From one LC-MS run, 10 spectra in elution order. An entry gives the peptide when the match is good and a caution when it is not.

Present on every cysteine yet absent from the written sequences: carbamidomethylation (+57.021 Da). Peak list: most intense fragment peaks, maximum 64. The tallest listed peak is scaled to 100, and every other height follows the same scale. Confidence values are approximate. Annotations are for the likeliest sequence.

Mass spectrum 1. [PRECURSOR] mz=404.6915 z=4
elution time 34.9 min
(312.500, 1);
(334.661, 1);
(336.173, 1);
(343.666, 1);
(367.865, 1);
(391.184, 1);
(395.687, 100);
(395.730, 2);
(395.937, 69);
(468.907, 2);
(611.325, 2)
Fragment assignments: y9^3+ 336.17
Peptide: EDHDLPTEAPQAHR - 0.60
Neutral mass: 1614.737 Da

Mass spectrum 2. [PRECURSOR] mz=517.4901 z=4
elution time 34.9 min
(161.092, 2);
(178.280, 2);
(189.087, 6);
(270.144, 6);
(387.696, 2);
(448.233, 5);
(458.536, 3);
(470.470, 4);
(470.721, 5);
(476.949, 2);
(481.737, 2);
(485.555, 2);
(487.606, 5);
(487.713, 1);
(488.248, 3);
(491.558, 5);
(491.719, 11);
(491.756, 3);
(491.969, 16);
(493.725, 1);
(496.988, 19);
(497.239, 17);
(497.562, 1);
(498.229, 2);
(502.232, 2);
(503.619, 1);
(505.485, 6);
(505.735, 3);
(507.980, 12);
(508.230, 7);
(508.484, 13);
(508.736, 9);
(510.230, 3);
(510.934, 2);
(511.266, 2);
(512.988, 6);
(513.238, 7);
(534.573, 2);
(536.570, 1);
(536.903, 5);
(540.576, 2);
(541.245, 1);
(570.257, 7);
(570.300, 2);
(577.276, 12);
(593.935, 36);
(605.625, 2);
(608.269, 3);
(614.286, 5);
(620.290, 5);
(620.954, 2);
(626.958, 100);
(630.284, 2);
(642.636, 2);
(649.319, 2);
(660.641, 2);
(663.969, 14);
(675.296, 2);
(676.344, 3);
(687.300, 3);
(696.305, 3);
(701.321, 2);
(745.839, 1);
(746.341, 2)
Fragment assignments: y3 +CLR 448.23, y4 +E 577.28, y5 +V 676.34, y12^3+ 541.25, y13^3+ +S 570.26, y14^3+ +A 593.94, y15^3+ +V 626.96, y15^4+ 470.47, y16^3+ +T 660.64, b2 +ST 189.09, b12^2+ 696.31, b13^2+ +V 745.84, b13^3+ 497.56, b14^3+ +E 540.58, b3-H2O 270.14, b9-H2O^2+ 508.23, b12-H2O^2+ 687.30, a2 161.09, precursor-H2O^4+ 512.99, precursor-NH3^4+ 513.24, internal VECL 502.23, y15^4+ M+1 470.72, b13^2+ M+1 746.34
Peptide: STVASM[+15.9949]M[+15.9949]HRQETVECLR - 0.99
Calculated monoisotopic mass: 2065.9343 Da; Protein's organism: Mus musculus; Neutral mass: 2065.931 Da

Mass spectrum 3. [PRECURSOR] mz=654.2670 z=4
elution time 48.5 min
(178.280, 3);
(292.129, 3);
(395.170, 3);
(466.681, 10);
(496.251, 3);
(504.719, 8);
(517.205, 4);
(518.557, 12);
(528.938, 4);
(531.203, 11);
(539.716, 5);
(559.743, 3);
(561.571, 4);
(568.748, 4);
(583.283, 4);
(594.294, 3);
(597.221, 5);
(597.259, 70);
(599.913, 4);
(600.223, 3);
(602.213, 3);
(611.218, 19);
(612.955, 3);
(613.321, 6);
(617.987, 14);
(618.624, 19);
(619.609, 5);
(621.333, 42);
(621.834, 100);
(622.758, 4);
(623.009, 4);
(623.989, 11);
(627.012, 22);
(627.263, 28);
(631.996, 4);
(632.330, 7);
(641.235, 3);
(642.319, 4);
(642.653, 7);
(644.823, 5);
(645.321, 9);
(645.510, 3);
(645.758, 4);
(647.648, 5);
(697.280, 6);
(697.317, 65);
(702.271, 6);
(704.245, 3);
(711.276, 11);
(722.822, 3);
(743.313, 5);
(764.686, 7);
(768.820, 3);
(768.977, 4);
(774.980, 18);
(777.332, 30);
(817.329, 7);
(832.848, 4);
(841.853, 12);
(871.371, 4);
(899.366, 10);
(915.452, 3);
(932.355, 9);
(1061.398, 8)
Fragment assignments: y4 496.25, y5 +S 583.28, y6 +C 743.31, y7 +Q 871.37, y8^2+ +H 504.72, y9^2+ +Q 568.75, y10^2+ +G 597.26, y12^2+ +SL 697.32, y13^2+ +C 777.33, y13^3+ 518.56, y14^2+ +E 841.85, y14^3+ 561.57, y15^2+ +D 899.37, y15^3+ 599.91, y19^3+ 774.98, b2 +YQ 292.13, b5 +CHD 704.25, b6 +I 817.33, b7 +D 932.36, b7^2+ 466.68, b8 +E 1061.40, b8^2+ 531.20, b9^2+ +C 611.22, b11^2+ +SL 711.28, y9-H2O^2+ 559.74, y13-NH3^2+ 768.82, y14-H2O^2+ 832.85, b9-H2O^2+ 602.21, b11-H2O^2+ 702.27
Peptide: YQCHDIDECSLGQHQCSSYAR - 0.99
Calculated monoisotopic mass: 2613.0431 Da; Protein's organism: Mus musculus; Neutral mass: 2613.039 Da

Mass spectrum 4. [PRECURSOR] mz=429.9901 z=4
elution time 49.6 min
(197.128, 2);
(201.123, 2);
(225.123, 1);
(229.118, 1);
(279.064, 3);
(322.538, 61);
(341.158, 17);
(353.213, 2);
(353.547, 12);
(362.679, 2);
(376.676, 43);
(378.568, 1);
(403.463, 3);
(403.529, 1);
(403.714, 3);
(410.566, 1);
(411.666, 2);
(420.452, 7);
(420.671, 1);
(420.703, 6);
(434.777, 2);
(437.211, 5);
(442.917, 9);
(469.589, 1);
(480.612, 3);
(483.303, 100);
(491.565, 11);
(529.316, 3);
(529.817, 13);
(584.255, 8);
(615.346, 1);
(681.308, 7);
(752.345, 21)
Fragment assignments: y8^2+ 434.78, y9^2+ +P 483.30, y9^3+ 322.54, y11^3+ +PA 378.57, b5 584.26, b6 +P 681.31, b7 +A 752.35
Peptide: LPEDEPAPAAPLRGRK - 0.90
Calculated monoisotopic mass: 1715.9319 Da; Protein's organism: Mus musculus; Neutral mass: 1715.931 Da

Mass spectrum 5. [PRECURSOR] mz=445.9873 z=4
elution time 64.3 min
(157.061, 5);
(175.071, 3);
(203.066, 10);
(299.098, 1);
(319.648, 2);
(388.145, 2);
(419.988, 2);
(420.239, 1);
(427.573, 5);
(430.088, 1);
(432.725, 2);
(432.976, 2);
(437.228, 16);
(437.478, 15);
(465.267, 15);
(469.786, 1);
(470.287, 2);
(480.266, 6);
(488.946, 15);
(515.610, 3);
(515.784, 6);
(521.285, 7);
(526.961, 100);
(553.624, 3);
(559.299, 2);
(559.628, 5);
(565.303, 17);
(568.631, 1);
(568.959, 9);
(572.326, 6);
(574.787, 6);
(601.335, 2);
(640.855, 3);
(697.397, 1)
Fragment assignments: y8^2+ 480.27, y9^2+ +A 515.78, y10^2+ +L 572.33, y11^2+ +H 640.86, y11^3+ 427.57, y12^2+ +L 697.40, y12^3+ 465.27, y13^3+ +A 488.95, y14^3+ +N 526.96, y15^3+ +D 565.30, b2 +SD 203.07, b4 +NA 388.15, b6^2+ +LH 319.65, b3-H2O 299.10, a2 175.07
Peptide: SDNALHLASEREVIAR - 0.99
Calculated monoisotopic mass: 1779.9228 Da; Protein's organism: Mus musculus; Neutral mass: 1779.920 Da

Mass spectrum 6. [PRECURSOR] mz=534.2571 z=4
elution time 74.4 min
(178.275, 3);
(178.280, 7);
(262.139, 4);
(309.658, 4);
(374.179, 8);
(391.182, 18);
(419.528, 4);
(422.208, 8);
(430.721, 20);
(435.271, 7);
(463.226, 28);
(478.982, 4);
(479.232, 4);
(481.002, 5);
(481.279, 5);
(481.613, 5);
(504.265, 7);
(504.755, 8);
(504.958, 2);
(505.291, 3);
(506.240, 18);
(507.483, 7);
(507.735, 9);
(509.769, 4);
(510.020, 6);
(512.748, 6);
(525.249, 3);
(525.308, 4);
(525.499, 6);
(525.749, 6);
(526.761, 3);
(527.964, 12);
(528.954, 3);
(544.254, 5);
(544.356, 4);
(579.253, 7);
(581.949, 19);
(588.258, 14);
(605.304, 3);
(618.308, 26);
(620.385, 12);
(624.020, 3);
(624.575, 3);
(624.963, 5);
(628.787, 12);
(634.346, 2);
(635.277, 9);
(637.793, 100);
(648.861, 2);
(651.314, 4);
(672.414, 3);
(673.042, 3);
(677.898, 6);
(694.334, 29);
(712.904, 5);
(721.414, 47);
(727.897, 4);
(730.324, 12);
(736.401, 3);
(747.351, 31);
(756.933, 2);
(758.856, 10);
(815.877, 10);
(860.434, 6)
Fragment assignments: y2 +DK 262.14, y3 +E 391.18, y4 +L 504.27, y5 +N 618.31, y5^2+ 309.66, y6 +E 747.35, y6^2+ 374.18, y7 +L 860.43, y7^2+ 430.72, b10^2+ 588.26, b11^2+ +V 637.79, b12^2+ +L 694.33, b12^3+ 463.23, b13^2+ +E 758.86, b13^3+ 506.24, b14^2+ +N 815.88, b14^3+ 544.25, b15^3+ +L 581.95, b16^3+ +E 624.96, y6-NH3 730.32, y7-NH3^2+ 422.21, b10-H2O^2+ 579.25, b11-H2O^2+ 628.79
Peptide: HTYPPEHEPSVLENLEDK - 0.90
Calculated monoisotopic mass: 2133.0015 Da; Protein's organism: Mus musculus; Neutral mass: 2132.999 Da

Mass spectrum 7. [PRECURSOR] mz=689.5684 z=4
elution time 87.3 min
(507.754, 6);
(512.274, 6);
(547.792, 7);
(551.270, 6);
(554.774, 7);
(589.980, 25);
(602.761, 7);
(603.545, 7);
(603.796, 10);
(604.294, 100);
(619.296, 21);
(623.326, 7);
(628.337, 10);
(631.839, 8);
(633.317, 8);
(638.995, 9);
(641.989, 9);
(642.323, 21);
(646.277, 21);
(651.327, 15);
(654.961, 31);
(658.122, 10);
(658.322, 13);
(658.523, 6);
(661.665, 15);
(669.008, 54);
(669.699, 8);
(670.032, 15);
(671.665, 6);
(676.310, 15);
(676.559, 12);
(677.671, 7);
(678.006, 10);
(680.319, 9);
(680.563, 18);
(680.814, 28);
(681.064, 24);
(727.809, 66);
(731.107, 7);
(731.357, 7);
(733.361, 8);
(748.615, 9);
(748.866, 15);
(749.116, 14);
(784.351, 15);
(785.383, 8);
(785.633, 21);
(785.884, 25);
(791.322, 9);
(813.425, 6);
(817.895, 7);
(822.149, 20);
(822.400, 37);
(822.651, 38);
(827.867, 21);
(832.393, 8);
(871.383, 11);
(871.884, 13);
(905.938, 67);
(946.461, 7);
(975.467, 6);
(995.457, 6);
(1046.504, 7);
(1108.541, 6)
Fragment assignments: y9^2+ 602.76, y10^2+ +S 646.28, y11^2+ +Y 727.81, y12^2+ +I 784.35, y13^2+ +S 827.87, y14^2+ +S 871.38, b8 813.43, b10^2+ +NS 507.75, b11^2+ +S 551.27, b13^2+ +SI 651.33, b13-H2O^2+ 642.32, y14^2+ M+1 871.88
Peptide: GTHYGLLANSSSIYSEM[+15.9949]WHTQSNR - 0.90
Calculated monoisotopic mass: 2754.2456 Da; Protein's organism: Mus musculus; Neutral mass: 2754.244 Da

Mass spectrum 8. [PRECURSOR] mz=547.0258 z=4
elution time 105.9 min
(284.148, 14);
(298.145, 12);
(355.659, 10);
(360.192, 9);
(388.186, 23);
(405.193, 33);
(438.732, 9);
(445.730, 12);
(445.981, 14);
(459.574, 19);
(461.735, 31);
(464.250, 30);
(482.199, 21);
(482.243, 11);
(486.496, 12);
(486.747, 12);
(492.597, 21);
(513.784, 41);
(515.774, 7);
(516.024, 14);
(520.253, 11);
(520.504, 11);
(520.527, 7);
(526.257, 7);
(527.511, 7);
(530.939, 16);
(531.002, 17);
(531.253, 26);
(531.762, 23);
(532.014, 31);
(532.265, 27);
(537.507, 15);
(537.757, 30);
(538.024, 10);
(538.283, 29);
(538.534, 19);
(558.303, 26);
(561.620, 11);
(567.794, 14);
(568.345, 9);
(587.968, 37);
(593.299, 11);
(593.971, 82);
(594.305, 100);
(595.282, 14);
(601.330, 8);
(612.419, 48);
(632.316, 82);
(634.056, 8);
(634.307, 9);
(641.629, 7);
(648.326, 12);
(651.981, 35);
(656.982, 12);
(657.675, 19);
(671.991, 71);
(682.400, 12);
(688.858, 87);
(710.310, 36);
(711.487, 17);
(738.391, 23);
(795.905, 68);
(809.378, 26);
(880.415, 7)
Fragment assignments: y9^2+ 567.79, y10^2+ +E 632.32, y11^2+ +I 688.86, y11^3+ 459.57, y12^2+ +V 738.39, y12^3+ 492.60, y13^2+ +D 795.91, y13^3+ 530.94, b4 482.20, b5 +I 595.28, b5^2+ 298.15, b6 +D 710.31, b6^2+ 355.66, b7 +V 809.38, b7^2+ 405.19, b8^2+ +I 461.74, b9^2+ +E 526.26
Peptide: HTQDIDVIEDVM[+15.9949]LRDLEK - 0.90
Calculated monoisotopic mass: 2184.0732 Da; Protein's organism: Mus musculus; Neutral mass: 2184.074 Da

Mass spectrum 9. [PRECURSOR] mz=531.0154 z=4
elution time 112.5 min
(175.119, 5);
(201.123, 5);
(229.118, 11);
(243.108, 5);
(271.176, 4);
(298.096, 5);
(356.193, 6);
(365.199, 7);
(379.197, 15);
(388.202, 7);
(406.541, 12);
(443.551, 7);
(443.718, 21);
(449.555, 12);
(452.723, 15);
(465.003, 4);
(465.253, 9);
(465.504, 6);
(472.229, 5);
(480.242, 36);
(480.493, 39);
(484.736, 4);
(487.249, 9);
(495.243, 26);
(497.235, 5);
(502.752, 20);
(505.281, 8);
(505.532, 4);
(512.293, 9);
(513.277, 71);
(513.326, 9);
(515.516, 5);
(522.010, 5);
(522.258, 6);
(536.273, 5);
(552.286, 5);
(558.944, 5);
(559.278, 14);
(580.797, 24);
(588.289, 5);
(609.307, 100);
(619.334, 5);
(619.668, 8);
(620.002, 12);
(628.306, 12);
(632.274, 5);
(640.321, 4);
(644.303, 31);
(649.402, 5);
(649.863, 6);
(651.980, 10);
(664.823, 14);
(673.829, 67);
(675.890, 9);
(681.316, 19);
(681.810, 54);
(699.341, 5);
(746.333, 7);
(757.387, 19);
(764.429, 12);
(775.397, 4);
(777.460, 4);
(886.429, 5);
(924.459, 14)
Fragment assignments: y1 +R 175.12, y8^2+ 502.75, y9^2+ +V 552.29, y10^2+ +G 580.80, y11^2+ +G 609.31, y11^3+ 406.54, y12^2+ +E 673.83, y12^3+ 449.56, y13^3+ +L 487.25, y14^3+ +F 536.27, b6 775.40, b6^2+ 388.20, b7^2+ +E 452.72, b10^2+ +GGV 559.28, y12-H2O^2+ 664.82, b4-H2O 497.24, b5-H2O 644.30, b6-H2O 757.39, b6-H2O^2+ 379.20, b7-H2O 886.43, b7-H2O^2+ 443.72, b8-H2O^2+ 472.23, internal VE-CO 201.12, internal VE 229.12
Peptide: EKQEFLEGGVGHVEM[+15.9949]LFR - 0.90
Calculated monoisotopic mass: 2120.0361 Da; Protein's organism: Mus musculus; Neutral mass: 2120.032 Da

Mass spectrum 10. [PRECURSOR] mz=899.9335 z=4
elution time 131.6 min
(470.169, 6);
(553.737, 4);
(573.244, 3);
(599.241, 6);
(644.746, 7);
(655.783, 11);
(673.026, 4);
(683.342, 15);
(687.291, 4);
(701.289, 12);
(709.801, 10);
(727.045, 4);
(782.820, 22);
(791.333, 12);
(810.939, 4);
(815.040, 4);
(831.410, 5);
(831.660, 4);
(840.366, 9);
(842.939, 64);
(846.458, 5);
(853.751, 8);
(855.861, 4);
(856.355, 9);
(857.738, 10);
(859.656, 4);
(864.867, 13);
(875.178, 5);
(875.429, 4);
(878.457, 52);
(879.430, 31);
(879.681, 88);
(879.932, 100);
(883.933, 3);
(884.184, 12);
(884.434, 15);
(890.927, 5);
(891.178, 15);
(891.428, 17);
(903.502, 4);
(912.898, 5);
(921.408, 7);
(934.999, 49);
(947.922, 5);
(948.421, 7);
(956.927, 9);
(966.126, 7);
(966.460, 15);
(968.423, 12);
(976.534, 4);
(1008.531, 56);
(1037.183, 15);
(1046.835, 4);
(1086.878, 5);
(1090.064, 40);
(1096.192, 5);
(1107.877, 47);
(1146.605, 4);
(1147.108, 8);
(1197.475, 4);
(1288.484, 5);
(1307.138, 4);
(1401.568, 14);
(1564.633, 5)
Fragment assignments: y5 683.34, y15^2+ 842.94, y16^2+ +A 878.46, y17^2+ +I 935.00, y18^2+ +F 1008.53, y19^2+ +Y 1090.06, y19^3+ 727.05, y20^2+ +L 1146.61, y26^3+ 1037.18, y28^3+ +PD 1107.88, b9^2+ 573.24, b11^2+ +CL 709.80, b12^2+ +Y 791.33, b13^2+ +F 864.87, b14^2+ +I 921.41, b15^2+ +A 956.93, y15-CH4SO^2+ 810.94, y16-CH4SO^2+ 846.46, y18-CH4SO^2+ 976.53, b4-H2O 470.17, b7-NH3 840.37, b8-NH3 968.42, b10-NH3 1288.48, b10-NH3^2+ 644.75, b11-NH3 1401.57, b11-NH3^2+ 701.29, b12-NH3 1564.63, b12-NH3^2+ 782.82, b13-H2O^2+ 855.86, b13-NH3^2+ 856.36, b14-NH3^2+ 912.90, b15-H2O^2+ 947.92, b15-NH3^2+ 948.42, precursor-CH4SO^4+ 883.93, precursor-CH4SO^4+ M+1 884.18, precursor-CH4SO^4+ M+2 884.43, y20^2+ M+1 1147.11
Peptide: QM[+15.9949]PDNRVQCCLYFIAPSGHGLKPLDIEFM[+15.9949]K - 0.90
Calculated monoisotopic mass: 3595.7084 Da; Protein's organism: Mus musculus; Neutral mass: 3595.705 Da

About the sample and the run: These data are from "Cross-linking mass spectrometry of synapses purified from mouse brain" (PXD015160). In terms of species, the sample is from Mus musculus. Synaptosomes cross-linked with 1 mM DSSO, urea denaturation, DTT/iodoacetamide, Lys-C and trypsin digestion, C18 desalting, SCX fractionation; C18 reversed-phase LC, Orbitrap Fusion CID-MS2-MS3-ETD-MS2. Sample details: material: hippocampal synaptosomes; treatment: DSSO cross-linking. Enzyme used for proteolysis: trypsin. Fragmentation: CID; instrument: LTQ Orbitrap.